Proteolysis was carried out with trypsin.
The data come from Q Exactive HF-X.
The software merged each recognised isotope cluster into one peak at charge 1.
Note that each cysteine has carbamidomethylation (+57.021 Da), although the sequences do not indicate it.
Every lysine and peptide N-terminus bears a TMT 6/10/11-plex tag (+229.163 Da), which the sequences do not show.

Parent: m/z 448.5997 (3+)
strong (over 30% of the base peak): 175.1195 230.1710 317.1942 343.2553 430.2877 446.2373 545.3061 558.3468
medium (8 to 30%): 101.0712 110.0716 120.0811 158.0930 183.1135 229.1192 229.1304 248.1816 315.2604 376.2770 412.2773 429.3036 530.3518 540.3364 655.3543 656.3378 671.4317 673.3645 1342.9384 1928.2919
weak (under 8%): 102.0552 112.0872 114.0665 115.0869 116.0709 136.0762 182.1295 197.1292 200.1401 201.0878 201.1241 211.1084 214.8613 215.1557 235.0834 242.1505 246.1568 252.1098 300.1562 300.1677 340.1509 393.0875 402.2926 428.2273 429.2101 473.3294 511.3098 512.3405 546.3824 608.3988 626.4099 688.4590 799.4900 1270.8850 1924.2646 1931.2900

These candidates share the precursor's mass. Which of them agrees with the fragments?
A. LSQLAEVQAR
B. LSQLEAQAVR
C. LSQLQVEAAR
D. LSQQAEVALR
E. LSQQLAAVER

C
The counts of b and y ions that match are 7 for A, 6 for B, 11 for C, 4 for D and 6 for E.

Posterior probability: 0.99
Peak assignments: immonium Q (101.0712) | immonium E (102.0552) | immonium R-NH3 (112.0872) | y1-NH3 (158.0930) | y1 (175.1195) | EA internal (201.0878) | VE-CO internal (201.1241) | VE-H2O internal (211.1084) | VE internal (229.1192) | y2-NH3 (229.1304) | intact tag (230.1710) | QL internal (242.1505) | y2 (246.1568) | VEA internal (300.1562) | y3-NH3 (300.1677) | a1 (315.2604) | y3 (317.1942) | b1 (343.2553) | a2 (402.2926) | b2-H2O (412.2773) | y4-H2O (428.2273) | y4-NH3 (429.2101) | b2 (430.2877) | y4 (446.2373) | a3 (530.3518) | b3-H2O (540.3364) | y5 (545.3061) | b3 (558.3468) | y6-H2O (655.3543) | y6-NH3 (656.3378) | b4 (671.4317) | y6 (673.3645) | b5 (799.4900)